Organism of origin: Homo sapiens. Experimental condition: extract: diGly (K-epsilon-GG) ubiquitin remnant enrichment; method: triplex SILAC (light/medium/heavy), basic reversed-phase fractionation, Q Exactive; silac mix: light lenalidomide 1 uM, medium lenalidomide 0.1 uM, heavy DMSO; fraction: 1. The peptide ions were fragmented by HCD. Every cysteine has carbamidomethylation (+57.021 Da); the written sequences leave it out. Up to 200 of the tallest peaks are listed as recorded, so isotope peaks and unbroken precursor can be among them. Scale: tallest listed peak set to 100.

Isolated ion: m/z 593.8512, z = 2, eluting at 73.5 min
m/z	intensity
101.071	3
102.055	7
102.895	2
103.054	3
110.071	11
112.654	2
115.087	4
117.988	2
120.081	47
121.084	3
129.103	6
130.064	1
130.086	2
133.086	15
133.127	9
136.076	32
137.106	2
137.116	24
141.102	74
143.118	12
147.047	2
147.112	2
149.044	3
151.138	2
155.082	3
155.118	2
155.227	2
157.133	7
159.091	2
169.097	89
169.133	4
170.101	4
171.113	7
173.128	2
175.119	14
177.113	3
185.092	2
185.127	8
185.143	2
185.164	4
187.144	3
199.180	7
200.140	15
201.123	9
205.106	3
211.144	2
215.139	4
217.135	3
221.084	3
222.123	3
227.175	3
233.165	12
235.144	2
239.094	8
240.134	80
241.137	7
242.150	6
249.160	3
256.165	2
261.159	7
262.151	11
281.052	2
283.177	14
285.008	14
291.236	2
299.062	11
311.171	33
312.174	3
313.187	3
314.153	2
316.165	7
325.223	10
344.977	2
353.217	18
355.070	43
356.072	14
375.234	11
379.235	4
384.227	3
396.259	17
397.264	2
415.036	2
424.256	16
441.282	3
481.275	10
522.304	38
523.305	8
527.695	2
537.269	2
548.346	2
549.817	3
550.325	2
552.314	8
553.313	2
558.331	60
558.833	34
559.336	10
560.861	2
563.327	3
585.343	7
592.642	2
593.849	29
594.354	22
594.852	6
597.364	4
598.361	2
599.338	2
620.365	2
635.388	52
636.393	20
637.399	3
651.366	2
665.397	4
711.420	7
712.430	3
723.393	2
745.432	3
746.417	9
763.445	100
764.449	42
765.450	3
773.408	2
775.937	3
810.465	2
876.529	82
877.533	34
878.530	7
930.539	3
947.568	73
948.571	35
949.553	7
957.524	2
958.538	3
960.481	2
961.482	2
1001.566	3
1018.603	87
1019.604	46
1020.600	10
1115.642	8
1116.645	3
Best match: APAALQLFLSR (prob. 99%)
Mods: none; Formula: C55H91N15O14; Backbone bonds with an ion: 10 of 10; Neutral mass: 1185.688 Da; Residues whose order the peaks leave open: none
Assigned peaks:
175.119 y1
262.151 y2
375.234 y3
522.304 y4
635.388 y5
763.445 y6
876.529 y7
947.568 y8
1018.603 y9
558.331 y10++
169.097 b2
240.134 b3
311.171 b4
424.256 b5
552.314 b6
665.397 b7
745.432 y6-H2O
746.417 y6-NH3
930.539 y8-NH3
549.817 y10-NH3++
222.123 b3-H2O
141.102 a2
283.177 a4
396.259 a5
637.399 a7
593.849 parent++
157.133 AL-CO internal
173.128 LS-CO internal
185.127 AL internal
201.123 LS internal
233.165 LF-CO internal
242.150 LQ internal
256.165 AAL internal
261.159 LF internal
313.187 ALQ internal
353.217 PAAL internal
384.227 AALQ internal
481.275 PAALQ internal
101.071 imm Q
120.081 imm F
121.084 imm F M+1
170.101 b2 M+1
241.137 b3 M+1
312.174 b4 M+1
397.264 a5 M+1
523.305 y4 M+1
553.313 b6 M+1
558.833 y10++ M+1
559.336 y10++ M+2
594.354 parent++ M+1
594.852 parent++ M+2
636.393 y5 M+1
764.449 y6 M+1
765.450 y6 M+2
877.533 y7 M+1
878.530 y7 M+2
948.571 y8 M+1
1019.604 y9 M+1
1020.600 y9 M+2